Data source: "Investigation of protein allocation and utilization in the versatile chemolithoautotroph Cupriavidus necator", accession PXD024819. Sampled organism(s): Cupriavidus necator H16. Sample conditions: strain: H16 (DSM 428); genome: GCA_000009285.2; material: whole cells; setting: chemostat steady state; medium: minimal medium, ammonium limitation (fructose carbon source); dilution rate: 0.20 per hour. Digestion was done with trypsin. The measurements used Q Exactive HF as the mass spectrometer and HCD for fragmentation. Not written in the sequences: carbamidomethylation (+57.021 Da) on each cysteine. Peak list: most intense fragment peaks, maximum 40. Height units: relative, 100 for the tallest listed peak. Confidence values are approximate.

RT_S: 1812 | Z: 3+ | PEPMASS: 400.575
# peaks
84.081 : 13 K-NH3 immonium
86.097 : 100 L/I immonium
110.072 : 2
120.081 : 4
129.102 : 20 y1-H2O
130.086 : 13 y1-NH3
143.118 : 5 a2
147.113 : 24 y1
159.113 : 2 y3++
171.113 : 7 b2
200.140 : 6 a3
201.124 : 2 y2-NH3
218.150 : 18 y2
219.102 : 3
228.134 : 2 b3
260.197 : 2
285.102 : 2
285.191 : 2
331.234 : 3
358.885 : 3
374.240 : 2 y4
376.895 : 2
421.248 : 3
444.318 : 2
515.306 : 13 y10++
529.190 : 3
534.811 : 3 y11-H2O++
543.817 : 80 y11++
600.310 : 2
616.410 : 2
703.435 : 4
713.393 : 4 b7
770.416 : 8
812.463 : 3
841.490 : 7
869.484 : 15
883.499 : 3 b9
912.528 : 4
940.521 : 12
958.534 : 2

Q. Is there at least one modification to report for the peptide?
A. No.

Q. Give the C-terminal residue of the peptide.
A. Lysine (K)

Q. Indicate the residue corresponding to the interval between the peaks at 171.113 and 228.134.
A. A gap of 57.021 fits glycine (G), residue mass 57.021.

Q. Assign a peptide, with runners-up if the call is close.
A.
1. LGGSLRELGVAK (prob. 0.99)

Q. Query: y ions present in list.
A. y1, y2, y3, y4, y10 and y11.

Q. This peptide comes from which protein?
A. Probable extra-cytoplasmic solute receptor,putative component of transport system, tripartite tricarboxylate transport (TTT) family (H16_A3718, Q0K5E7), residues 311 to 322.

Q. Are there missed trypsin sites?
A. 1 skipped, after R6.

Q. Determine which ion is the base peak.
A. m/z 86.097 = L/I immonium; the immonium ion of leucine or isoleucine.